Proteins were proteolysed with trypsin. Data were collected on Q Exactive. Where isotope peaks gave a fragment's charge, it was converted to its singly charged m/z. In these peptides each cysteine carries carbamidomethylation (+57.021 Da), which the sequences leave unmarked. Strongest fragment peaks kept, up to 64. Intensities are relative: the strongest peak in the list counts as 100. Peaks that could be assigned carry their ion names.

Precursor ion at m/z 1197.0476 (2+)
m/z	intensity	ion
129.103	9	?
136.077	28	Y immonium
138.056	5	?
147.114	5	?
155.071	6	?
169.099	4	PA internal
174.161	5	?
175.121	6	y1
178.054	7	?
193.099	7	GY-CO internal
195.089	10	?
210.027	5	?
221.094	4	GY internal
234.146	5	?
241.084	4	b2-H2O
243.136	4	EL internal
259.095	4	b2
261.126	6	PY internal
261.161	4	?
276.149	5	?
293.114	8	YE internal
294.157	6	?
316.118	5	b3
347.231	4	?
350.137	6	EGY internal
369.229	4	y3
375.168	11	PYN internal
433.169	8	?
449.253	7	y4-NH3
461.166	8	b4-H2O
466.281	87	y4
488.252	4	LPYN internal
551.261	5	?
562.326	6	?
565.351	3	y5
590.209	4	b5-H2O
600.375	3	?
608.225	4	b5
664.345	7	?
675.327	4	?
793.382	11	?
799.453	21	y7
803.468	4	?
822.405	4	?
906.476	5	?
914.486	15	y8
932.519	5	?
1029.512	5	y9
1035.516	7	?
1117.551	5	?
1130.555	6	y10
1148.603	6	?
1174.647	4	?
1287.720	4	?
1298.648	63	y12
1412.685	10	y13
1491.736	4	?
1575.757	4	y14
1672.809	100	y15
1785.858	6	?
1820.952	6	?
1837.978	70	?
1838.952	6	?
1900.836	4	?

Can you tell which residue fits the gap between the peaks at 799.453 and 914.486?
With a residue mass of 115.027, aspartate (D) matches the gap of 115.033.

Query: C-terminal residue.
Arginine, i.e. R.

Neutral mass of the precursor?
The calculation (m/z − 1.00728) × 2 returns 2392.081 Da.

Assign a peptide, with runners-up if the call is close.
EEGYELPYNPATDDYAVPPPR [0.99]

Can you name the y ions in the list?
y1, y3, y4, y5, y7, y8, y9, y10, y12, y13, y14 and y15.

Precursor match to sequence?
Using the theoretical m/z of 1197.0502, one obtains an error of -2.2 ppm.

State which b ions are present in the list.
b2, b3 and b5.

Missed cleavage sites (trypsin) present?
Count: 0.